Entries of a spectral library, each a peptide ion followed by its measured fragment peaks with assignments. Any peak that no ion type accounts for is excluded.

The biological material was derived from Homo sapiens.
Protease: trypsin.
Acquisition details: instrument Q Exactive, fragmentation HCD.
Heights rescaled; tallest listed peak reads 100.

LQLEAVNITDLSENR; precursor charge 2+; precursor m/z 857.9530
242.150 -- 100 (b2); 1061.522 -- 51 (y9); 834.396 -- 35 (y7); 1231.627 -- 28 (y11); 1473.755 -- 27 (y13); 1160.589 -- 24 (y10); 1360.666 -- 21 (y12); 225.123 -- 18 (b2-NH3); 355.234 -- 17 (b3); 618.319 -- 16 (y5);
314.171 -- 15 (internal LEA); 947.480 -- 13 (y8); 505.236 -- 12 (y4); 289.162 -- 12 (y2); 243.132 -- 12 (internal LE); 733.347 -- 11 (y6); 555.316 -- 8 (b5); 214.155 -- 8 (a2); 484.275 -- 7 (b4); 442.230 -- 7 (internal QLEA);
175.119 -- 7 (y1); 371.192 -- 7 (internal QLE); 201.087 -- 6 (internal EA); 101.071 -- 5 (imm Q); 413.240 -- 5 (internal LEAV); 1044.496 -- 5 (y9-NH3); 418.204 -- 5 (y3); 654.387 -- 5 (b6); 197.129 -- 5 (internal IT-H2O); 215.139 -- 4 (internal IT)
Probability: 0.99

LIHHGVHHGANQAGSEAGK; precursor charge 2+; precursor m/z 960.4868
110.072 -- 100 (imm H); 364.235 -- 96 (b3); 1419.671 -- 50 (y15); 951.980 -- 49 (precursor-NH3++); 989.466 -- 48 (y11); 548.270 -- 47 (y6); 275.172 -- 45 (y3); 1126.527 -- 40 (y12); 657.383 -- 38 (b6); 794.442 -- 35 (b7);
931.505 -- 33 (b8); 847.404 -- 31 (y17++); 501.295 -- 31 (b4); 129.102 -- 29 (y1-H2O); 204.134 -- 28 (y2); 951.483 -- 27 (precursor-H2O++); 1263.580 -- 26 (y13); 1556.731 -- 26 (y16); 275.127 -- 23 (internal HH); 823.406 -- 21 (b16++);
778.875 -- 20 (y16++); 619.304 -- 19 (y7); 858.924 -- 19 (b17++); 404.216 -- 18 (y4); 346.224 -- 18 (b3-H2O); 431.216 -- 15 (internal HHGV); 1173.609 -- 15 (b11); 147.113 -- 14 (y1); 491.249 -- 14 (y5); 558.320 -- 13 (b5);
247.131 -- 12 (internal HH-CO); 195.089 -- 12 (internal HG); 861.411 -- 11 (y9)
Probability: 0.99